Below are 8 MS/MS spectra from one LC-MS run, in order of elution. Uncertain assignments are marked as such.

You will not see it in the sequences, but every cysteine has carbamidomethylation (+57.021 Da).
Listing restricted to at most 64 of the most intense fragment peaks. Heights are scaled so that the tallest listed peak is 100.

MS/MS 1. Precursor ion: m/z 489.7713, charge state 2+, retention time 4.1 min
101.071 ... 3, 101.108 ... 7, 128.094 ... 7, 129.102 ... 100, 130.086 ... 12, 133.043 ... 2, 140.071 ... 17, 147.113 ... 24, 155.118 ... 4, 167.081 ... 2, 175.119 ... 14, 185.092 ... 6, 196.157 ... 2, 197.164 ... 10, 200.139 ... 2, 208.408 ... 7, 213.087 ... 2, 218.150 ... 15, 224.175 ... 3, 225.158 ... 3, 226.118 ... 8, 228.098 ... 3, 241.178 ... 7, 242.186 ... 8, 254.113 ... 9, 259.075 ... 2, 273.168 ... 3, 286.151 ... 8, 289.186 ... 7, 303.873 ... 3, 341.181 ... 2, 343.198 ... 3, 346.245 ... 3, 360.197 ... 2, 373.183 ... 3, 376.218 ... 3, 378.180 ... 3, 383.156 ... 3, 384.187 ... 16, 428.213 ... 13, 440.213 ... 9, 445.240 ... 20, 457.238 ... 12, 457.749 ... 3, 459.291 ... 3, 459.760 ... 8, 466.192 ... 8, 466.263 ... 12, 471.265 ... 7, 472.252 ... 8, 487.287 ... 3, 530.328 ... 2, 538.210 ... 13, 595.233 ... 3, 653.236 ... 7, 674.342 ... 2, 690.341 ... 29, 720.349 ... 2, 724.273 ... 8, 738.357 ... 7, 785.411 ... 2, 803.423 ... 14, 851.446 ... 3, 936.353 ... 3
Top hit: no reliable match

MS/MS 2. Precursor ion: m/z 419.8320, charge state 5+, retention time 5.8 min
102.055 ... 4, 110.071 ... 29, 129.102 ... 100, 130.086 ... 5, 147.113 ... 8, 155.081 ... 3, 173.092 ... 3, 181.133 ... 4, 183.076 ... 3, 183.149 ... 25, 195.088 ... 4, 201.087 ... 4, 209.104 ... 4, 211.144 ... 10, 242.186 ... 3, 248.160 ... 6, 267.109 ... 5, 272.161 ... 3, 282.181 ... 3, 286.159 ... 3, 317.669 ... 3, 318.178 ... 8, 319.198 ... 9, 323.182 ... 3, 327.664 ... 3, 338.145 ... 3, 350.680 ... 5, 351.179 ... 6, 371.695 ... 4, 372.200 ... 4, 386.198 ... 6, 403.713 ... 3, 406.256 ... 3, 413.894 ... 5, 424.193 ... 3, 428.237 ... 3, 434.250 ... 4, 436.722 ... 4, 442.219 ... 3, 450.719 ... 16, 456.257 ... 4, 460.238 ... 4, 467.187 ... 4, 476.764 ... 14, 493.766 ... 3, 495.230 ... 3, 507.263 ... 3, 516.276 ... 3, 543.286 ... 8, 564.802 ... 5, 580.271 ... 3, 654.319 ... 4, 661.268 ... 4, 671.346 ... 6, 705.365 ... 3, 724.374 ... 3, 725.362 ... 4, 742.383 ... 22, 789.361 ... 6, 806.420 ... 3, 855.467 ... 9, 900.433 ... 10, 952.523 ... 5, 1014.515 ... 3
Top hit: unassigned

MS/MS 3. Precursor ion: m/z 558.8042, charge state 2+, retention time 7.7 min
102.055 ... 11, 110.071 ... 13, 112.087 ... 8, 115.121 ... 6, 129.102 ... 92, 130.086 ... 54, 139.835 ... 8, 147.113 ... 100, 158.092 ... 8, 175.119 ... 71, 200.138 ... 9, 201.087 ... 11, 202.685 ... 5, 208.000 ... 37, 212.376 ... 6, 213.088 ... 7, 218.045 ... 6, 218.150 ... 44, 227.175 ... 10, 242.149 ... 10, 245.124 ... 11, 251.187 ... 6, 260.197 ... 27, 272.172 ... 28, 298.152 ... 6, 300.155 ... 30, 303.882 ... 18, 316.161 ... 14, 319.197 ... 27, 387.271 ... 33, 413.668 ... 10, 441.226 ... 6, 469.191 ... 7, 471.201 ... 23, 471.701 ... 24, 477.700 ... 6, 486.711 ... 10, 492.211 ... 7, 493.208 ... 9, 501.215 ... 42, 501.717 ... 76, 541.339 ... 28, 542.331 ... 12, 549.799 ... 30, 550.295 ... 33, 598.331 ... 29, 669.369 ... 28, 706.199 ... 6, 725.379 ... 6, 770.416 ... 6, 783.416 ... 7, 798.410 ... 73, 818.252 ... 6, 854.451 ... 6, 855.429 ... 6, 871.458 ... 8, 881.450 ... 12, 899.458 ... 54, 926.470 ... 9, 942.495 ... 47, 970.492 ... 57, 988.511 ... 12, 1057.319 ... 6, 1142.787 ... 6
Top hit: RLQAEAETAK [0.85]
Ions assigned:
m/z 102.055: imm. E
m/z 112.087: imm. R-NH3
m/z 129.102: y1-H2O
m/z 130.086: y1-NH3
m/z 147.113: y1
m/z 200.138: y2-H2O
m/z 201.087: AE internal
m/z 218.150: y2
m/z 242.149: LQ internal
m/z 319.197: y3
m/z 441.226: b8-H2O 2+
m/z 549.799: precursor-H2O 2+
m/z 550.295: precursor-NH3 2+
m/z 598.331: b5
m/z 669.369: b6
m/z 770.416: a7
m/z 798.410: b7
m/z 871.458: a8
m/z 881.450: b8-H2O
m/z 899.458: b8
m/z 942.495: y9-H2O
m/z 970.492: b9

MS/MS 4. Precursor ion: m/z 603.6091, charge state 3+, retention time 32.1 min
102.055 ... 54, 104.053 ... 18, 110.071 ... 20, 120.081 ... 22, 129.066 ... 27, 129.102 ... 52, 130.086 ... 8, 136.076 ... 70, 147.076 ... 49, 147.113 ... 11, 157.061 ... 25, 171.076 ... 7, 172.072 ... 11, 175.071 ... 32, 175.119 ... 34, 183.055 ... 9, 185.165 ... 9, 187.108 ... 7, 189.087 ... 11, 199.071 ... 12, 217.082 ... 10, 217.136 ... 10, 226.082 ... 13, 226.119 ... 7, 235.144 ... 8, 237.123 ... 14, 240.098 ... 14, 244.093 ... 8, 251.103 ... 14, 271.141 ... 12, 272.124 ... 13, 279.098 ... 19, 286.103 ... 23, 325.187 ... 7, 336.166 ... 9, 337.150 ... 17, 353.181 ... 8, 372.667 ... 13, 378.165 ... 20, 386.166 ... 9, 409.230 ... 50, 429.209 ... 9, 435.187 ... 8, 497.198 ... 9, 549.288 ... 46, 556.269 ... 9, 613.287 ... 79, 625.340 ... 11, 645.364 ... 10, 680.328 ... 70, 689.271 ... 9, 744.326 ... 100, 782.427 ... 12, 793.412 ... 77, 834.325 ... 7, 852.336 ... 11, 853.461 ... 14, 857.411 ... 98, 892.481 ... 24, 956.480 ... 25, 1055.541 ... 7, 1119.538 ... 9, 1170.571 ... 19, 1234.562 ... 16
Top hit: none found

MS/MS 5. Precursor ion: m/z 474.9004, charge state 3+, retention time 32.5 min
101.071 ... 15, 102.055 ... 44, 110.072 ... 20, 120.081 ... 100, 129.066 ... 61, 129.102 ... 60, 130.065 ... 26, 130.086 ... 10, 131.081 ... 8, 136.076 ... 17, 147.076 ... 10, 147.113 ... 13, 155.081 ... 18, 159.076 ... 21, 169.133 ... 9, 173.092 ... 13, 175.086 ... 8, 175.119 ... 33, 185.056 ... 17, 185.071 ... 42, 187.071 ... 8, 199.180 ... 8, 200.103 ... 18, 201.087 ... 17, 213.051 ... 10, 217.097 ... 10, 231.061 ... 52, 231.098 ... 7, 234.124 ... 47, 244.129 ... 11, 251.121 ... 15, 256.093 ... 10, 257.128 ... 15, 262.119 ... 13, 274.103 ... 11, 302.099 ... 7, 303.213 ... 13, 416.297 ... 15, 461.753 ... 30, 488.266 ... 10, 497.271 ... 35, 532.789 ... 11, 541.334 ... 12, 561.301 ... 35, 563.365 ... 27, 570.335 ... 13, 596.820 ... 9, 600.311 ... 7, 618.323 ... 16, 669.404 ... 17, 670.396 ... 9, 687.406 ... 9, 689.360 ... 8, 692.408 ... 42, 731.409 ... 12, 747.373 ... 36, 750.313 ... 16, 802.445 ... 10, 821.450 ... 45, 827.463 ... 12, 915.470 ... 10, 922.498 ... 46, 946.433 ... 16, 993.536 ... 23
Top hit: not identified

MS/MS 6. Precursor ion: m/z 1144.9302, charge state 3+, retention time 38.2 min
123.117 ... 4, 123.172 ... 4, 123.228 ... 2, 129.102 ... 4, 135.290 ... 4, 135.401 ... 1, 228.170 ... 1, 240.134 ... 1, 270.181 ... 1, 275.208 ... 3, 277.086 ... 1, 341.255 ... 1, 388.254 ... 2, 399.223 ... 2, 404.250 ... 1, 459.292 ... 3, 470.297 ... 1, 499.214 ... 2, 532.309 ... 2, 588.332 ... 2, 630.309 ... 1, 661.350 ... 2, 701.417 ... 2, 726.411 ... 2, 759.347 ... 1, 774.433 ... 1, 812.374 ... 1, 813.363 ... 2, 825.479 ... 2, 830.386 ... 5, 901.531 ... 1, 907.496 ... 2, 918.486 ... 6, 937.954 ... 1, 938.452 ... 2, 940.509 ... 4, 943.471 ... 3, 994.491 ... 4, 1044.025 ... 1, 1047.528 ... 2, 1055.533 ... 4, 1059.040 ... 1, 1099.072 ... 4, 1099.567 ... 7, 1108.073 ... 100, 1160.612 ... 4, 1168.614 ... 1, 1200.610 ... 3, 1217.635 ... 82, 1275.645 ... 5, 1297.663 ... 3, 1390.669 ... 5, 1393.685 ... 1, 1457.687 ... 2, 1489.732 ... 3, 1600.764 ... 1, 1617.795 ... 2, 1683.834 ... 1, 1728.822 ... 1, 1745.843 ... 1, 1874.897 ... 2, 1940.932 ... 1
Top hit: no confident match

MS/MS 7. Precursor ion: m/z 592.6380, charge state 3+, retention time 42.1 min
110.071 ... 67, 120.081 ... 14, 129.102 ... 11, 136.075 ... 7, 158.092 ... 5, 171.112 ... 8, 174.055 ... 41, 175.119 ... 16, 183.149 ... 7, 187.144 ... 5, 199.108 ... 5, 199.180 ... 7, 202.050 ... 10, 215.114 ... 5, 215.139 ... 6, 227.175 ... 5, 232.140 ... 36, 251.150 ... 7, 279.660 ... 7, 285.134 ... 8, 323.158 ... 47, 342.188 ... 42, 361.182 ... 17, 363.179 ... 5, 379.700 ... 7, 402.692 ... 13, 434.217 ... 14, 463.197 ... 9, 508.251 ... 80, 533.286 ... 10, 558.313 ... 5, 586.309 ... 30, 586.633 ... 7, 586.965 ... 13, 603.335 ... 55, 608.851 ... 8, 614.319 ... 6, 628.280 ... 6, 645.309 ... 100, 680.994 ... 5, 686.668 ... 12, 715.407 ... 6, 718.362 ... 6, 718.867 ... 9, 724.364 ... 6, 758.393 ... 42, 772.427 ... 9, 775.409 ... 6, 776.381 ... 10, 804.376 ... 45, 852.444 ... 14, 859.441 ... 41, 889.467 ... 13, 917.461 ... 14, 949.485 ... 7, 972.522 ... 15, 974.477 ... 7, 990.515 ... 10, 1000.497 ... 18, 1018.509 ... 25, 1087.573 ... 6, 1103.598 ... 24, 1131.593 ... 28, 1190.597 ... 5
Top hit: none found

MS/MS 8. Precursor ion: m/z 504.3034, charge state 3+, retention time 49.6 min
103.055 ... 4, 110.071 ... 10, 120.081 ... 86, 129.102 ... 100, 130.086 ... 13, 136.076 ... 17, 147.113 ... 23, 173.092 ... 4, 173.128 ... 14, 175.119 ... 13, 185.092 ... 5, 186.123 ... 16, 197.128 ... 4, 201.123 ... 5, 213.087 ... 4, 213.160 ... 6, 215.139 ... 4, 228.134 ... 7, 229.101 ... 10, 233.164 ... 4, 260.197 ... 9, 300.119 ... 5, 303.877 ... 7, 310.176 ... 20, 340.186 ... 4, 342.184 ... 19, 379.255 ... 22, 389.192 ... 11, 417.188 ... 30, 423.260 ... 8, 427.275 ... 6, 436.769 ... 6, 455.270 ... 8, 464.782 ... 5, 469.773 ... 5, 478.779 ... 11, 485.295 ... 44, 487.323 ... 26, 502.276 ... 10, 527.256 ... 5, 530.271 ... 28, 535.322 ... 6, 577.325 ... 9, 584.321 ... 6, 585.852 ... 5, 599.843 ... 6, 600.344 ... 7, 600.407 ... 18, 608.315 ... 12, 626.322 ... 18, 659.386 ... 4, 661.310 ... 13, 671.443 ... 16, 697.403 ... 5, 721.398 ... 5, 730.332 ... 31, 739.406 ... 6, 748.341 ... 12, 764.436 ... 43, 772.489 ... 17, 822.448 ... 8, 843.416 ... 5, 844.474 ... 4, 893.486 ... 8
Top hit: unknown

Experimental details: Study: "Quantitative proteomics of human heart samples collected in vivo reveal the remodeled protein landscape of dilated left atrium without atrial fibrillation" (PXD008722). Species of origin: Homo sapiens. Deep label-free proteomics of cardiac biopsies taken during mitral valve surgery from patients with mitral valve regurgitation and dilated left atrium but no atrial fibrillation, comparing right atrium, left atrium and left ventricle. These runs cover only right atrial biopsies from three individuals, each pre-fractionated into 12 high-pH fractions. The sample: material: right atrium biopsy; clinical group: mitral valve regurgitation; fraction: 6. Enzymatic digestion was performed using trypsin. Which instrument and fragmentation? Q Exactive and HCD.